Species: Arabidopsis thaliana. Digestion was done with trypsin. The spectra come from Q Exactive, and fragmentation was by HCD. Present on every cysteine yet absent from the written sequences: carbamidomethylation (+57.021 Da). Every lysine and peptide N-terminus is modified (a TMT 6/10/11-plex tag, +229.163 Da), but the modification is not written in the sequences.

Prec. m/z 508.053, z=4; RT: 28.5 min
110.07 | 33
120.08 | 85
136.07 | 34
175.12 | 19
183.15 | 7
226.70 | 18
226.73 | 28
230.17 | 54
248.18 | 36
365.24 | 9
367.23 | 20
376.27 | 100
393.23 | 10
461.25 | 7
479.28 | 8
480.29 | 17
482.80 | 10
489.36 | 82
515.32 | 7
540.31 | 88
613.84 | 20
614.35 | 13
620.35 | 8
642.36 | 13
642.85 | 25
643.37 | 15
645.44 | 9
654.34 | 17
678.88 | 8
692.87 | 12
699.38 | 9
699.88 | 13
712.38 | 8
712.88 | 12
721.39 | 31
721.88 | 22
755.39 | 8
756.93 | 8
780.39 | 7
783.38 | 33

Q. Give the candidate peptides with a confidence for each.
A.
1. YVDKDFGTGVLK, probability 99%

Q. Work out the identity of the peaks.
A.
120.08 imm. F
136.07 imm. Y
230.17 cleaved tag
365.24 a1
376.27 y1
393.23 b1
482.80 b4++
489.36 y2
540.31 b5++
613.84 b6++
614.35 b6++ iso1
620.35 int. KDF
642.36 b7++
645.44 y4
692.87 b8++
712.38 b9-H2O++
712.88 b9-NH3++
721.39 b9++
721.88 b9++ iso1

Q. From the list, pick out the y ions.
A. y1, y2 and y4.